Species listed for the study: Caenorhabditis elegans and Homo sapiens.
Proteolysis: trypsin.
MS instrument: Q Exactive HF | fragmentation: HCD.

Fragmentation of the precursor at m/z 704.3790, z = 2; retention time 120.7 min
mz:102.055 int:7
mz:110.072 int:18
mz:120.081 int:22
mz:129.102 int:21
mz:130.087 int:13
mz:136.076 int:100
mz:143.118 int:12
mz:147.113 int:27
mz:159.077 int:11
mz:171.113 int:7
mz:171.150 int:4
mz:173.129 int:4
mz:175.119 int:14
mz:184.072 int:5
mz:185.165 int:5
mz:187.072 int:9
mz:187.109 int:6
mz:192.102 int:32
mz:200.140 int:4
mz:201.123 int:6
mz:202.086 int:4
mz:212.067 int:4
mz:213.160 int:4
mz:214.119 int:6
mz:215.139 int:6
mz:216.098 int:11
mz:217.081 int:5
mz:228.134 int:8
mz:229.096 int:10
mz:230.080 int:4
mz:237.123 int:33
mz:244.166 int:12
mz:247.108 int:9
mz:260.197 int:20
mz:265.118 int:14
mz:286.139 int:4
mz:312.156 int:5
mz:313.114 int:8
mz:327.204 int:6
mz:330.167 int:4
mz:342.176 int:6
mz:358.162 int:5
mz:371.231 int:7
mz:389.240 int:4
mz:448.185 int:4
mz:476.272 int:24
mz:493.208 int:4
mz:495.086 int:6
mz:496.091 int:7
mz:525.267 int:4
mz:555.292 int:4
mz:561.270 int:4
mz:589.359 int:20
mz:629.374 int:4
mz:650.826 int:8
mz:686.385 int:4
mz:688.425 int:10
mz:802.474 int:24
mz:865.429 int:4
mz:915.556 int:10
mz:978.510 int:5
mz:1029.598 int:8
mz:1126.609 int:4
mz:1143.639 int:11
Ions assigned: Imm-Y 136.076; a2 237.123; y1 147.113; y4 476.272; y7 802.474; y1-H2O 129.102; y2 260.197; y5 589.359; b2 265.118; y1-NH3 130.087; y10 1143.639; int. TN 216.098; y8 915.556; y6 688.425; int. NN 229.096; b2-H2O 247.108; y9 1029.598; int. NL 228.134; Imm-E 102.055; y3-H2O 371.231; int. LS 201.123; int. LNV 327.204; int. NNL 342.176; int. NV 214.119; int. VL-CO 185.165; int. SE 217.081; int. LSE-H2O 312.156; y10-NH3 1126.609; int. LSE 330.167; int. LS-CO 173.129; int. NL-CO 200.140; y3 389.240; int. VL 213.160; b4 493.208
Top hit: YTNNLNVLSELK - 0.99
Modifications: none; Elemental formula: C62H102N16O21; Calculated mass: 1406.7405 Da; Protein's organism: Caenorhabditis elegans; Neutral mass: 1406.743 Da